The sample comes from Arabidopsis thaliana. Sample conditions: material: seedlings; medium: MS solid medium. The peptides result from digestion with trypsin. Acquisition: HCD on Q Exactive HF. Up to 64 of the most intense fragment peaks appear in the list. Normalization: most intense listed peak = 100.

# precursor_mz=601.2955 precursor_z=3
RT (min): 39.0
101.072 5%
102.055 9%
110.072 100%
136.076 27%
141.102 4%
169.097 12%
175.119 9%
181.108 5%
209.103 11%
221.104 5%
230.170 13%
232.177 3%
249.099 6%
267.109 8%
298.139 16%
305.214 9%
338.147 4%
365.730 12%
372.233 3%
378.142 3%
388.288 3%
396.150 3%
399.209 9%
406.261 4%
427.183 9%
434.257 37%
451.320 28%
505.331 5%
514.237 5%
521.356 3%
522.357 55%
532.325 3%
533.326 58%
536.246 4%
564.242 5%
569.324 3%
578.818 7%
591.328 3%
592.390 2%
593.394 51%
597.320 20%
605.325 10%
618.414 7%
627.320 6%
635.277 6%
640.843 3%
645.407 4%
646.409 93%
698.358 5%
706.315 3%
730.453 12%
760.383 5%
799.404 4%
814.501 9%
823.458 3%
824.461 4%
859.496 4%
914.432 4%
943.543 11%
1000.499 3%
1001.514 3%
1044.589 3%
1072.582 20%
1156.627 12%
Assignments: immonium H = 110.072, b1 = 434.257, immonium Y = 136.076, b2 = 597.320, y3 = 399.209, tag ion = 305.214, immonium E = 102.055, y1 = 175.119, y5 = 627.320, b3 = 760.383, y4 = 514.237, y6 = 698.358, immonium Q = 101.072, y8 = 914.432, a1 = 406.261, y7 = 799.404, a2 = 569.324
Candidate peptides:
1) [TMTpro]-EYYQDTALDSHR (prob. 0.99)
Chemical formula: C72[13C]7H117N19[15N]2O27 | Monoisotopic mass: 1800.8603 Da | Mass error: +2.4 ppm | Explained intensity: 32% | Order taken from the database: S10-H11
Likely also present: [TMTpro]-EVIPAEEHAAK[TMTpro] (3+), giving y1 = 451.320, y2 = 522.357, b2 = 533.326, y3 = 593.394, b3 = 646.409, y4 = 730.453, b5 = 814.501, y5 = 859.496, b6 = 943.543, b7 = 1072.582, y8 = 1156.627